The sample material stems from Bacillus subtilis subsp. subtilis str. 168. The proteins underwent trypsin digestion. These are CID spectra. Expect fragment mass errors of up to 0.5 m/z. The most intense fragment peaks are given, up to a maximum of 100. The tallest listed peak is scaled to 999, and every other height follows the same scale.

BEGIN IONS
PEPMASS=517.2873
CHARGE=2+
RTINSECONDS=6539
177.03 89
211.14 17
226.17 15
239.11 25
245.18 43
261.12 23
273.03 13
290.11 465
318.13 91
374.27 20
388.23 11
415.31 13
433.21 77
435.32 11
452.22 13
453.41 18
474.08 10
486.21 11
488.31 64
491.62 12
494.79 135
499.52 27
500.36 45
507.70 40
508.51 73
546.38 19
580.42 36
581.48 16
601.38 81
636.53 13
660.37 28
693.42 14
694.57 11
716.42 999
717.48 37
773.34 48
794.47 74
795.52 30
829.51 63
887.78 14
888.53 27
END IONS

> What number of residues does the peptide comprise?
It has 8 residues.

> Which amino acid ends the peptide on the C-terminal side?
Lysine, symbol K.

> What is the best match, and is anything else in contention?
[+57.0215]-FIDINLNK
Confidence: 0.85

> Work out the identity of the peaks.
177.03,a(1)
261.12,y(2)
290.11,a(2)
318.13,b(2)
374.27,y(3)
433.21,b(3)
488.31,y(4)
508.51,prec-H2O^2
601.38,y(5)
660.37,b(5)
716.42,y(6)
717.48,y(6) M+1
773.34,b(6)
829.51,y(7)